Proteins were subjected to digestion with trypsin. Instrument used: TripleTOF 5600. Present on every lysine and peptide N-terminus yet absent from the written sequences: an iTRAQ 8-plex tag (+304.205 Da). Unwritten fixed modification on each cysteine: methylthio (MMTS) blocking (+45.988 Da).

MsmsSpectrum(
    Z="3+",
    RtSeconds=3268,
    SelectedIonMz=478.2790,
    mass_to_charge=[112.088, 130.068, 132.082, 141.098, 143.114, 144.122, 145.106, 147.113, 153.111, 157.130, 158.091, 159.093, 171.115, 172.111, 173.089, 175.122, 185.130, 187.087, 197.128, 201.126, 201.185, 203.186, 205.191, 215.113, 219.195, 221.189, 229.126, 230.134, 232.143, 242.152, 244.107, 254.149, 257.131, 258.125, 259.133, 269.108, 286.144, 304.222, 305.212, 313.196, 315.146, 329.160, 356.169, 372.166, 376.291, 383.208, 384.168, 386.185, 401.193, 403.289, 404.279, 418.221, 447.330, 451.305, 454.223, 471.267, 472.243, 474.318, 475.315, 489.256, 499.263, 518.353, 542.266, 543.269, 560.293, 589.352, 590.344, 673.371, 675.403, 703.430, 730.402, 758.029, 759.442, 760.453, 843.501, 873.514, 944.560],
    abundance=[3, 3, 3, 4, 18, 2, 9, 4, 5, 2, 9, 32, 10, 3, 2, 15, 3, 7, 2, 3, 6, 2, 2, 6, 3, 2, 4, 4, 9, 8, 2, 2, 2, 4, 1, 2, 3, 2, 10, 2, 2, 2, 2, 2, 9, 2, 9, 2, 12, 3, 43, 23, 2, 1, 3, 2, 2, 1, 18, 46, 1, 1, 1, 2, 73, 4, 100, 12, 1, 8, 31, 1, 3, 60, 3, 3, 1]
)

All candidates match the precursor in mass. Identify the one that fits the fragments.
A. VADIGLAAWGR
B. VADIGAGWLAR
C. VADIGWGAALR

Answer: A (VADIGLAAWGR).

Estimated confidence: 99%
Peak annotations:
112.088	Imm-R-NH3
158.091	y1-NH3+
159.093	Imm-W
175.122	y1+
185.130	int. LA
215.113	y2-NH3+
232.143	y2+
244.107	int. WG
258.125	int. AW
305.212	whole tag
315.146	int. AWG
329.160	int. AAW
376.291	a1+
401.193	y3-NH3+
404.279	b1+
418.221	y3+
447.330	a2+
475.315	b2+
489.256	y4+
543.269	y5-NH3+
560.293	y5+
590.344	b3+
673.371	y6+
703.430	b4+
730.402	y7+
760.453	b5+
944.560	b7+